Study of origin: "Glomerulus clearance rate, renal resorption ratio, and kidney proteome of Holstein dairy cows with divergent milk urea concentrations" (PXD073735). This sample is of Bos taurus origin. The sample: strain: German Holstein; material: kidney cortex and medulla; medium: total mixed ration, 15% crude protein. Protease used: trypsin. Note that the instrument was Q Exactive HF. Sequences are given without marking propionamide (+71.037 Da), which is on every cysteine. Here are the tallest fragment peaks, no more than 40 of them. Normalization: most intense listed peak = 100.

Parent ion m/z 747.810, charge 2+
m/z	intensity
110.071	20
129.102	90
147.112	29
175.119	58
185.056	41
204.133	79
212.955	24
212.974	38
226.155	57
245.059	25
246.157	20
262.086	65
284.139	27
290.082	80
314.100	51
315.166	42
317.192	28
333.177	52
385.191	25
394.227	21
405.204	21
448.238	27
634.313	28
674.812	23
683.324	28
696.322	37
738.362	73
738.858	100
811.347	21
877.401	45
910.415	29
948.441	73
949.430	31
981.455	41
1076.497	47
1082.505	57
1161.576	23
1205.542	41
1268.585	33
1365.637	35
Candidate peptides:
* DCEQAENWMAAR	confident
Modifications: only the fixed ones | Monoisotopic mass: 1493.6027 Da | Cleavages seen: 9 of 11 | Measured neutral mass: 1493.605 Da
Ions assigned: 175.119 is y1; 246.157 is y2; 262.086 is a2; 290.082 is b2; 317.192 is y3; 448.238 is y4; 634.313 is y5; 877.401 is y7; 948.441 is y8; 1076.497 is y9; 1205.542 is y10
Probably co-isolated: KPWTAVDTFDEGK (2+), giving 147.112 is y1; 204.133 is y2; 226.155 is b2; 333.177 is y3; 696.322 is y6; 811.347 is y7; 910.415 is y8; 981.455 is y9; 1082.505 is y10; 1268.585 is y11; 1365.637 is y12